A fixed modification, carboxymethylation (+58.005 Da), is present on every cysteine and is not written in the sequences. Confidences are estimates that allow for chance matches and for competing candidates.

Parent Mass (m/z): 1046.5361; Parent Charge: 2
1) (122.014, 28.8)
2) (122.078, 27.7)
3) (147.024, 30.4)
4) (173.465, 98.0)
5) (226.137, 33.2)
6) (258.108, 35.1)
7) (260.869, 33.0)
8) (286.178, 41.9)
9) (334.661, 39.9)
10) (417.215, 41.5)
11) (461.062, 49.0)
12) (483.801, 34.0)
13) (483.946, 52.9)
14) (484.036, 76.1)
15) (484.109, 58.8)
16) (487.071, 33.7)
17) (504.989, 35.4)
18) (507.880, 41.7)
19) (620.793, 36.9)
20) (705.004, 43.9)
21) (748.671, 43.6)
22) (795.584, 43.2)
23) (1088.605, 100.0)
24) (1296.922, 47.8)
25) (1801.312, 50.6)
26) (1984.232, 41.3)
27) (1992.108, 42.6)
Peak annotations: y11 = 1088.605, b3 +TAL = 286.178, b4 +M = 417.215
Peptide candidates:
1. TALMLACEIGSSNAVEALIK [60%]
Neutral mass: 2091.058 Da

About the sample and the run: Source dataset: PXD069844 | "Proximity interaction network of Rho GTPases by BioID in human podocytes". The sample is from Homo sapiens. Sample conditions: material: immortalized podocytes, streptavidin pulldown; treatment: BioID bait Rac1; genotype: wild type. Digestion enzyme: trypsin. Data acquired on Orbitrap Fusion.